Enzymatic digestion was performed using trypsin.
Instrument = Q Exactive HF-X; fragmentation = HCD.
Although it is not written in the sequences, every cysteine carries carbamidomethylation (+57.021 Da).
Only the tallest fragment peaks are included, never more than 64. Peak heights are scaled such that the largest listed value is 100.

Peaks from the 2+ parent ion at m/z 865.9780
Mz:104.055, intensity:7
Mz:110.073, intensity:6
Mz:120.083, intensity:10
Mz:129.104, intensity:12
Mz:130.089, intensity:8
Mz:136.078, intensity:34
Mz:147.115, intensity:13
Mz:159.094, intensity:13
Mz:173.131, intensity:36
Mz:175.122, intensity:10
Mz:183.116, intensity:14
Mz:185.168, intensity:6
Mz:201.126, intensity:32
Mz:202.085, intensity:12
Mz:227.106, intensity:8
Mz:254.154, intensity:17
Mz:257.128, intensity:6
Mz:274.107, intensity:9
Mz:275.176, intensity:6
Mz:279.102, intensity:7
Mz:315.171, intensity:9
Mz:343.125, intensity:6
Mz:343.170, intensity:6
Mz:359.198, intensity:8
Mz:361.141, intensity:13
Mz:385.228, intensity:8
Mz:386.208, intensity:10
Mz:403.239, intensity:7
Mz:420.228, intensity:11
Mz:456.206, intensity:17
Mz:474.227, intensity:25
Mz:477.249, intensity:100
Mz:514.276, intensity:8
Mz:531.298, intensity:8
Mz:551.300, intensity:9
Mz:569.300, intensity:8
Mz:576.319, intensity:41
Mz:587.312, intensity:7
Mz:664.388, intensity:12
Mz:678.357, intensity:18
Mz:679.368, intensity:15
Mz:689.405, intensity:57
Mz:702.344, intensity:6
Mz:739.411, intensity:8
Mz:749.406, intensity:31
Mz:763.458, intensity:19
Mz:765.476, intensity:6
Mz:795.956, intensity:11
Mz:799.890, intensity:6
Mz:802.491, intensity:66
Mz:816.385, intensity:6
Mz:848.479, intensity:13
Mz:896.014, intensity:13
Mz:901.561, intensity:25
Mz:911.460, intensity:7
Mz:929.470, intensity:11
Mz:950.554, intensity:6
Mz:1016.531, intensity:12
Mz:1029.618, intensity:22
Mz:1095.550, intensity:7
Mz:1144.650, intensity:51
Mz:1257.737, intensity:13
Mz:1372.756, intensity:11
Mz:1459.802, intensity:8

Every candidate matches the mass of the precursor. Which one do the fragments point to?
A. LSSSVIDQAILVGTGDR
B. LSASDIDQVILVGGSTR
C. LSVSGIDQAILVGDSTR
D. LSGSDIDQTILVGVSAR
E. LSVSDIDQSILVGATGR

Answer: B

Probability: 99%
Annotation: y5 = 477.249, y8 = 802.491, y7 = 689.405, y11 = 1144.650, y6 = 576.319, a2 = 173.131, b2 = 201.126, y9 = 901.561, b5 = 474.227, y10 = 1029.618, b3-H2O = 254.154, b2-H2O = 183.116, y12 = 1257.737, internal-SASD = 361.141, y13 = 1372.756, b9 = 929.470, y4 = 420.228, y1 = 175.122, internal-ASD = 274.107, b4 = 359.198, y14 = 1459.802, b6-H2O = 569.300, b9-H2O = 911.460, b6 = 587.312, b7 = 702.344
Likely also present: SNLVHLVWNDGTYDMVAFQQQK/3 at m/z 865.10, with y1 = 147.115, b2 = 202.085, y2 = 275.176, b3 = 315.171, y3 = 403.239, y4 = 531.298, b5 = 551.300, b6 = 664.388, y6 = 749.406, b7 = 763.458, y7 = 848.479